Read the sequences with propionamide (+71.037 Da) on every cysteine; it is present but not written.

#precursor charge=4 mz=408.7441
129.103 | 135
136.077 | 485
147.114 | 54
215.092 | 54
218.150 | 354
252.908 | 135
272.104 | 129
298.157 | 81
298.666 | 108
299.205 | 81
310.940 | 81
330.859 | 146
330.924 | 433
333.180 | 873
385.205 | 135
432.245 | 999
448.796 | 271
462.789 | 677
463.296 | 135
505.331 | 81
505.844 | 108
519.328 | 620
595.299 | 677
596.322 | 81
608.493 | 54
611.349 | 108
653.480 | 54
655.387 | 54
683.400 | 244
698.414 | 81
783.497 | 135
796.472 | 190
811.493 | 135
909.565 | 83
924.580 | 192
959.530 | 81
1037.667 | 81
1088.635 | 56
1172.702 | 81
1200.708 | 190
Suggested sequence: KIGKPCLLLYVDAK - confident, 99%
Elemental formula: C76H130N18O19S
Error: -0.5 ppm
Matched intensity: 68%
Cleavages seen: 9 of 13
Organism: Dicentrarchus labrax
Precursor neutral mass: 1630.947 Da
Peak annotations:
129.103 | 135 y1-H2O
136.077 | 485 imm Y
147.114 | 54 y1
215.092 | 54 unassigned
218.150 | 354 y2
252.908 | 135 unassigned
272.104 | 129 int PC
298.157 | 81 y5++
298.666 | 108 unassigned
299.205 | 81 b3
310.940 | 81 unassigned
330.859 | 146 unassigned
330.924 | 433 unassigned
333.180 | 873 y3
385.205 | 135 unassigned
432.245 | 999 y4
448.796 | 271 unassigned
462.789 | 677 b8++
463.296 | 135 unassigned
505.331 | 81 unassigned
505.844 | 108 unassigned
519.328 | 620 b9++
595.299 | 677 y5
596.322 | 81 unassigned
608.493 | 54 unassigned
611.349 | 108 unassigned
653.480 | 54 unassigned
655.387 | 54 unassigned
683.400 | 244 unassigned
698.414 | 81 b6
783.497 | 135 a7
796.472 | 190 unassigned
811.493 | 135 b7
909.565 | 83 unassigned
924.580 | 192 b8
959.530 | 81 unassigned
1037.667 | 81 b9
1088.635 | 56 unassigned
1172.702 | 81 unassigned
1200.708 | 190 b10

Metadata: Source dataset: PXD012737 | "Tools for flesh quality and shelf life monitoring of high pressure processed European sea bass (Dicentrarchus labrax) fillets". Derived from Dicentrarchus labrax. The sample: run type: pooled QC. Digest: trypsin. MS/MS acquired on TripleTOF 5600.